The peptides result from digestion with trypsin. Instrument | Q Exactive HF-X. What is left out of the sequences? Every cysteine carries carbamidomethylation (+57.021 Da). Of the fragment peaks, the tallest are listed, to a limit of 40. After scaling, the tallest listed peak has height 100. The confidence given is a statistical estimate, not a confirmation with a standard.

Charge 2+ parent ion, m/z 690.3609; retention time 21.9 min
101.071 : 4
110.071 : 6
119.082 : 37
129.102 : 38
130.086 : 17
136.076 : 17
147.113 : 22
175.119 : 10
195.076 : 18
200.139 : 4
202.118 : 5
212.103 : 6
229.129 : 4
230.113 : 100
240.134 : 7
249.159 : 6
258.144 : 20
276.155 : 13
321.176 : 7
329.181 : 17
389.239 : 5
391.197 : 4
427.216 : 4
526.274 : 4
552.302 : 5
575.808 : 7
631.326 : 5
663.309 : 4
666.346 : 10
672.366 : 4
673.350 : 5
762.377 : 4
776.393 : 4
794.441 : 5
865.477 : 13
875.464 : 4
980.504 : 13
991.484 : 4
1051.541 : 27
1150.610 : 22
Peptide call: TQVADAKNYIEK, 0.99
Modified residues: none | Elemental formula: C60H98N16O21 | Calculated mass: 1378.7092 Da | Order not shown by the fragments: T1-Q2
Fragment annotation: {"147.11": "y1", "276.16": "y2", "389.24": "y3", "552.30": "y4", "666.35": "y5", "794.44": "y6", "865.48": "y7", "980.50": "y8", "1051.54": "y9", "526.27": "y9^2+", "1150.61": "y10", "575.81": "y10^2+", "230.11": "b2", "329.18": "b3", "991.48": "b9", "129.10": "y1-18", "130.09": "y1-17", "258.14": "y2-18", "631.33": "y11-17^2+", "212.10": "b2-18", "202.12": "a2", "200.14": "internal-AK", "391.20": "internal-NYI", "101.07": "imm Q", "136.08": "imm Y"}